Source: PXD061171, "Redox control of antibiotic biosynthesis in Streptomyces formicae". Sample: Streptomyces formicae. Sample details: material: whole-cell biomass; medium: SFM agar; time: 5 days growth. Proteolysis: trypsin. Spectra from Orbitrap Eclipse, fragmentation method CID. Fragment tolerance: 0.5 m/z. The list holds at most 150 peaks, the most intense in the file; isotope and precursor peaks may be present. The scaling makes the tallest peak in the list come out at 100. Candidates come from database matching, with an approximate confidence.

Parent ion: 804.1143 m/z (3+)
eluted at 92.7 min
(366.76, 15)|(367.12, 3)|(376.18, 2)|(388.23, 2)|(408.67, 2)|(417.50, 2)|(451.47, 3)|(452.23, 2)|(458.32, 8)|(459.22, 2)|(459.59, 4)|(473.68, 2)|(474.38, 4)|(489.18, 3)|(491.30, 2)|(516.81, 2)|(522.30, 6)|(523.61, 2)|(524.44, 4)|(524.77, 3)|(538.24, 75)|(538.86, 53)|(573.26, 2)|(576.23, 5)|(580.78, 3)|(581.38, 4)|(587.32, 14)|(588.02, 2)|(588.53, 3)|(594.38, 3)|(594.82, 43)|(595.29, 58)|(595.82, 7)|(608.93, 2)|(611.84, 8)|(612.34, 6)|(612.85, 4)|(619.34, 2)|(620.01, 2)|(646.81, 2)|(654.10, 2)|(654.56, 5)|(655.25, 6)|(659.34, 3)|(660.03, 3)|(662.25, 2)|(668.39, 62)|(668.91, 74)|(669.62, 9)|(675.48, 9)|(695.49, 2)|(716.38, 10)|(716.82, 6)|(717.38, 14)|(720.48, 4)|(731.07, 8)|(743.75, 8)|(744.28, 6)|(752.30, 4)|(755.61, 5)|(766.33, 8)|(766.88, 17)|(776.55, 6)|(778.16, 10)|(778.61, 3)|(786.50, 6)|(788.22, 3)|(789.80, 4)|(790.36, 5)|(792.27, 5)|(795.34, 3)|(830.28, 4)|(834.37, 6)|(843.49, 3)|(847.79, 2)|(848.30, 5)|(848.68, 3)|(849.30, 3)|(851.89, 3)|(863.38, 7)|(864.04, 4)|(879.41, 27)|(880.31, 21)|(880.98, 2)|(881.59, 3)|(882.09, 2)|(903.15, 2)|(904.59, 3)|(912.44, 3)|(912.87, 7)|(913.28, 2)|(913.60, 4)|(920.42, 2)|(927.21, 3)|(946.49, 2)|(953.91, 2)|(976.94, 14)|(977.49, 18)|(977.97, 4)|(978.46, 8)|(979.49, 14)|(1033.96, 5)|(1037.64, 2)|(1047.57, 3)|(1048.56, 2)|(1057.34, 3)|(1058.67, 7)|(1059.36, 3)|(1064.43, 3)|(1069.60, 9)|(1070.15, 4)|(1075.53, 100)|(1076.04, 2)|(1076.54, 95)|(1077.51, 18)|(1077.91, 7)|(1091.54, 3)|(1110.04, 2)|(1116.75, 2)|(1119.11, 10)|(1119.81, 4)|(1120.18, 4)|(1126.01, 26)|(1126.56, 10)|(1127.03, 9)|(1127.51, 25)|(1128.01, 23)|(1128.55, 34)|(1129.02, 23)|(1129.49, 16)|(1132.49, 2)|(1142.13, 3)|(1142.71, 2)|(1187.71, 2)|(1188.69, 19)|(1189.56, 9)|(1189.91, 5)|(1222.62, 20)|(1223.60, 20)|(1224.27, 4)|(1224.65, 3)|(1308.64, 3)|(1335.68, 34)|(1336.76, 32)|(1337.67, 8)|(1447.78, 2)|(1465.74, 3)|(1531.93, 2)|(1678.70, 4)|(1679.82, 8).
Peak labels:
458.32	y4
587.32	y5 +E
716.38	y6 +E
879.41	y7 +Y
978.46	y8 +V
1222.62	y10 +FP
611.84	y10^2
366.76	b4^2
946.49	b6 +TI
1188.69	b8 +EI
595.29	b8^2
717.38	b10^2 +FP
1531.93	b11 +V
766.88	b11^2
912.44	b13^2 +YE
977.49	b14^2 +E
1119.11	b17^2 +LAV
538.24	y9^2 or b7^2
668.39	y11^2 or b9^2
1075.53	y9 or b7
1335.68	y11 or b9
459.22	y4 13C
1189.56	b8 13C
Likeliest peptide: (tmtpro)-VRGDTIEIFPVYEELAVR
Certainty: 0.99
PTMs: a TMTpro tag on the N-terminus
Share of listed intensity explained: 36%
Bonds covered: 9 of 17
Source protein: UvrABC system protein B (uvrB, A0ABY3WVB4)
Position in protein: 204-221
Measured neutral mass: 2409.321 Da
Residues the ladder does not order: V1-D4, T5-I6, E7-I8, F9-P10, L15-V17